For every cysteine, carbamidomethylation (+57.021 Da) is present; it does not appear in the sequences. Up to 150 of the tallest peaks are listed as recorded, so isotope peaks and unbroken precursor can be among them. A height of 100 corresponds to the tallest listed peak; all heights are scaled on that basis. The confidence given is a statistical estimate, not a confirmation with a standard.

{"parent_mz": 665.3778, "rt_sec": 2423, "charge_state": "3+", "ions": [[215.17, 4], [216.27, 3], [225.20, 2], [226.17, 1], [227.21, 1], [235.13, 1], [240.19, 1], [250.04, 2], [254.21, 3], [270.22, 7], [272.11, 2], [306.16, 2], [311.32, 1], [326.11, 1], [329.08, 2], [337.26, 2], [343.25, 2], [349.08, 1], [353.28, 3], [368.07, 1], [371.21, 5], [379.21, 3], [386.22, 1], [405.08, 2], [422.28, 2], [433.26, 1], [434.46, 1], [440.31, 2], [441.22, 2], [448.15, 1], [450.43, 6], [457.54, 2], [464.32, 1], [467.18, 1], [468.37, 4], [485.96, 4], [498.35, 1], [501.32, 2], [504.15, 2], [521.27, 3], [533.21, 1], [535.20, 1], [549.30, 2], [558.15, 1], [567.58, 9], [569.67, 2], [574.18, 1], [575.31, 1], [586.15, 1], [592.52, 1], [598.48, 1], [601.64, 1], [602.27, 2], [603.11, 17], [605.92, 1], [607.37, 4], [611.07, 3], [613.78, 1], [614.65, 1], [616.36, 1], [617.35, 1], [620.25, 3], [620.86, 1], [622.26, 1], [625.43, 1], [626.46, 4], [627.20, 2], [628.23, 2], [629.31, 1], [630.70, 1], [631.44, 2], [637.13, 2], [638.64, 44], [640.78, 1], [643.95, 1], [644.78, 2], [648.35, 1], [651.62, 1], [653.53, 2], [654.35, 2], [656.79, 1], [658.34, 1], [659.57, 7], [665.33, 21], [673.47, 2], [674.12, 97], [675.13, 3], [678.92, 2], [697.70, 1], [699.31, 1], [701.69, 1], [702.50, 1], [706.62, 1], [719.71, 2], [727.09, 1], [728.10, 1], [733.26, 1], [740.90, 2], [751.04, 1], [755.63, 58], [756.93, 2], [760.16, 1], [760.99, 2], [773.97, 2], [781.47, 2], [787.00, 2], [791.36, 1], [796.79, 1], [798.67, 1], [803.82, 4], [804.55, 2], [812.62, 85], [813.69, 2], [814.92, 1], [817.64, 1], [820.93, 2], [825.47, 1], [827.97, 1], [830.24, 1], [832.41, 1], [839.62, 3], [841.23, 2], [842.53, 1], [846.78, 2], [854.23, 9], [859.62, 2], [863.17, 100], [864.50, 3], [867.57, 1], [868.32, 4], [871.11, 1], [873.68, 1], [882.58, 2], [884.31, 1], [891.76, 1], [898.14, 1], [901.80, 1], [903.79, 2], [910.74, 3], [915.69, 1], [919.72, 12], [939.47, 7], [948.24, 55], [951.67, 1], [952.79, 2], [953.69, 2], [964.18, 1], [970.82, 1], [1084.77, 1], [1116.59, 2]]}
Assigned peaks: 450.43 y8²⁺ | 485.96 y9²⁺ +A | 567.58 y10²⁺ +Y | 603.11 y11²⁺ +A | 638.64 y12²⁺ +A | 674.12 y13²⁺ +A | 755.63 y14²⁺ +Y | 812.62 y15²⁺ +N | 863.17 y16²⁺ +T | 919.72 y17²⁺ +L | 948.24 y18²⁺ +G | 270.22 b3 +VGL | 371.21 b4 +T | 781.47 y7-NH3 | 882.58 y8-NH3 | 854.23 y16-H2O²⁺ | 353.28 b4-H2O
Ranking:
#1 VGLTNYAAAYATGLLLARR, high, 99%
PTMs: none
Chemical formula: C90H148N26O25
Calculated monoisotopic mass: 1993.1109 Da
Intensity explained: 68%
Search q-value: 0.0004
Order not shown by the fragments: T12-R19

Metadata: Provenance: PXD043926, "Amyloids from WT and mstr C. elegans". The sample was taken from Caenorhabditis elegans. Conditions of this sample: strain: N2; genotype: wild type; material: whole worms; time: young adult; extract: amyloid enrichment (water-recovered, NaCl-precipitated insoluble fraction). enzyme=trypsin. The instrument was Orbitrap Fusion Lumos, and the fragmentation method was HCD. The fragment scans are low resolution (about ±0.5 m/z).